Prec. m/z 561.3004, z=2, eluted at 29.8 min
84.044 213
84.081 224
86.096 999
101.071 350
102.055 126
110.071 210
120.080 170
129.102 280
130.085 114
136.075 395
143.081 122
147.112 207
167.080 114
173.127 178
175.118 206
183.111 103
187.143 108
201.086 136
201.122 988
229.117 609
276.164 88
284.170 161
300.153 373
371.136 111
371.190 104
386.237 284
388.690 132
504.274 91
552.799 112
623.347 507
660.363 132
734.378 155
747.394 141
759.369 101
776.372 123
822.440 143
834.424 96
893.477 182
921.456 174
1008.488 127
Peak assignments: 147.11 -> y1 +K, 284.17 -> y2 +H, 623.35 -> y5 +PEL, 822.44 -> y7 +AQ, 893.48 -> y8 +A, 229.12 -> b2 +DL, 300.15 -> b3 +A, 371.19 -> b4 +A, 129.10 -> y1-H2O, 130.09 -> y1-NH3, 734.38 -> y6-NH3, 201.12 -> a2, 143.08 -> int AA, 84.04 -> Imm-E-H2O, 84.08 -> Imm-K-NH3, 86.10 -> Imm-L/I, 101.07 -> Imm-Q, 102.06 -> Imm-E, 110.07 -> Imm-H
Rank 1: DLAAQPELHK
Reliability: 99%
Mods: none
Calculated monoisotopic mass: 1120.5877 Da
Precursor mass error: -1.3 ppm
Matched intensity: 66%
Backbone bonds with an ion: 6 of 9
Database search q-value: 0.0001
Protein: SAC1 like phosphatidylinositide phosphatase a (SACM1L, A0A671VJ14)
Residues: 174-183
Organism: Sparus aurata

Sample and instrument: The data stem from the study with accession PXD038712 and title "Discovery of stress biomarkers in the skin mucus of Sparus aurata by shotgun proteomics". Organism of origin: Sparus aurata. Conditions of this sample: material: skin mucus; treatment: hypoxia. The digestion used trypsin. Instrument of acquisition: Q Exactive.